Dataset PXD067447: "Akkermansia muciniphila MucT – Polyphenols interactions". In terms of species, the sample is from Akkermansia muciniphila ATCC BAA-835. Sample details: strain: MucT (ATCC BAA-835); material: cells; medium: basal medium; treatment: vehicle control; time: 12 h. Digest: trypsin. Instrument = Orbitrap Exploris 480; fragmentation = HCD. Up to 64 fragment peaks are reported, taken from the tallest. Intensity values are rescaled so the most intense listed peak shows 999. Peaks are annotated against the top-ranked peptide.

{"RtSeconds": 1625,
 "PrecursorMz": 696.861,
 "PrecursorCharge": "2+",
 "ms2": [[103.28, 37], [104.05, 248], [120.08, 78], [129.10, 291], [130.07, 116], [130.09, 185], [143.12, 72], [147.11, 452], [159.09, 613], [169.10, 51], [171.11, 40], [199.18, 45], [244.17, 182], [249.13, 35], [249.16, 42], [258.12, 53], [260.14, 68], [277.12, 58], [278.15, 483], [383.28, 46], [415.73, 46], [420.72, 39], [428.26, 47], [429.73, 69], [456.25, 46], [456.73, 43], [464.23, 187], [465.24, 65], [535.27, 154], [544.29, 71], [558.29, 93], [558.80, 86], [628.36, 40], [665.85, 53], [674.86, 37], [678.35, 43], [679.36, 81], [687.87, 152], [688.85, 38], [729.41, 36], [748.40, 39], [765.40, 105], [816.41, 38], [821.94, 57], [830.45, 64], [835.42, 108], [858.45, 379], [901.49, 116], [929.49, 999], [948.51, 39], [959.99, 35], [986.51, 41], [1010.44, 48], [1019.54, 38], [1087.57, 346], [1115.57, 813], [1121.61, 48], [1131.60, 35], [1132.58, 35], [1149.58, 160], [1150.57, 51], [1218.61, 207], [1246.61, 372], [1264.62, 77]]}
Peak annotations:
m/z 147.11: y1
m/z 278.15: y2
m/z 464.23: y3
m/z 535.27: y4
m/z 1010.44: y8
m/z 383.28: b3
m/z 628.36: b5
m/z 729.41: b6
m/z 858.45: b7
m/z 429.73: b7²⁺
m/z 929.49: b8
m/z 465.24: b8²⁺
m/z 1115.57: b9
m/z 558.29: b9²⁺
m/z 1246.61: b10
m/z 129.10: y1-H2O
m/z 130.09: y1-NH3
m/z 260.14: y2-H2O
m/z 420.72: b7-H2O²⁺
m/z 456.25: b8-H2O²⁺
m/z 456.73: b8-NH3²⁺
m/z 199.18: a2
m/z 830.45: a7
m/z 901.49: a8
m/z 1087.57: a9
m/z 1218.61: a10
m/z 258.12: int(AW)
m/z 104.05: immonium M
m/z 159.09: immonium W
Match: IIRMNTEAWMK, 99%
Formula: C61H101N17O16S2; Theoretical neutral mass: 1391.7054 Da; Backbone bonds with an ion: 7 of 10; Source protein: Bifunctional purine biosynthesis protein PurH (purH, B2URE6); Taxon: Akkermansia muciniphila; Neutral mass: 1391.707 Da